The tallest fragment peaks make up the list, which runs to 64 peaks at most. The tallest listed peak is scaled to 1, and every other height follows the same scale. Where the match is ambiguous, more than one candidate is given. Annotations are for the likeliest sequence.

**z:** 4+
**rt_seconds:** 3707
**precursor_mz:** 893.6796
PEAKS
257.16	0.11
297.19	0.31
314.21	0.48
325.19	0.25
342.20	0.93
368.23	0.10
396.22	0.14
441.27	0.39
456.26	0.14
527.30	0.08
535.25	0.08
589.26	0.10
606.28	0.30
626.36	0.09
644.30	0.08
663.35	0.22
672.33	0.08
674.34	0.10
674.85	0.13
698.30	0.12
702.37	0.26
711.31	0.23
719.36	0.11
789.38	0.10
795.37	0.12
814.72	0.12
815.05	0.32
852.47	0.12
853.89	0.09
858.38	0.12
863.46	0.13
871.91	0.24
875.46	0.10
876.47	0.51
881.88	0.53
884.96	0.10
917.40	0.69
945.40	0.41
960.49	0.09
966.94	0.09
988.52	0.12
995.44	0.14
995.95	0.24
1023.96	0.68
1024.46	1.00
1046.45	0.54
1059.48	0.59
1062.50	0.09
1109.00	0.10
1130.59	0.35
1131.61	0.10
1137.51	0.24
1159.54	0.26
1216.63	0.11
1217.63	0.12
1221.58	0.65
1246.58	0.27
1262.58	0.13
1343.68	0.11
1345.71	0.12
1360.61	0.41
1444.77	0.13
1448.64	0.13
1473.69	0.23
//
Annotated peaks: 1062.50 y(9) | 1262.58 y(11) | 1448.64 y(13) | 881.88 y(17)++ | 917.40 y(18)++ | 966.94 y(19)++ | 995.44 y(20)++ | 1023.96 y(21)++ | 1059.48 y(22)++ | 1109.00 y(23)++ | 1137.51 y(24)++ | 1221.58 y(26)++ | 814.72 y(26)+++ | 342.20 b(3) | 441.27 b(4) | 702.37 b(6) | 988.52 b(10) | 1130.59 b(12) | 314.21 a(3) | 325.19 int PAGV | 396.22 int PAGVA | 815.05 y(26)+++ 13C | 1024.46 y(21)++ 13C
Best candidate: DLLVNFSAGAAAPAGVAGGVAGGEAGEAEAEKEEEEAK
Conf.: fairly high, 90%
Next best: -
Modified residues: none
Elemental formula: C151H239N41O59
Calculated mass: 3570.6962 Da
Precursor mass error: -1.9 ppm
Matched intensity: 54%
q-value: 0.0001
Source protein: Large ribosomal subunit protein P1A (RPP1A, P05318)
Residues: 56-93
Precursor neutral mass: 3570.689 Da
Order not shown by the fragments: D1-L3, N5-F6, S7-A10, P13-A14, G22-A25, G26-E27, A28-E29, A30-K38

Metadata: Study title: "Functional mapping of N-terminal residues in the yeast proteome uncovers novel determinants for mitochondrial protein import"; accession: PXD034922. The sample analysed here came from Saccharomyces cerevisiae. The study tests whether N-terminal acetyltransferases NatA, NatB and NatC bind translating ribosomes that make specific sets of proteins, especially mitochondrial precursors for NatC. Protein A-tagged catalytic subunits (Ard1p, Nat3p, Mak3p) were immunoprecipitated by selective translating ribosome affinity purification, with an untagged strain as control. Co-purified proteins were identified by label-free LC-MS/MS in two independent experiments. Conditions of this sample: strain: BY4741; material: cells; genotype: ARD1-protein A tagged; treatment: bait Ard1p (NatA); extract: IgG affinity purification of translating ribosomes (sel-TRAP). The proteins had been digested by trypsin. Mass spectrometer Q Exactive, fragmentation HCD.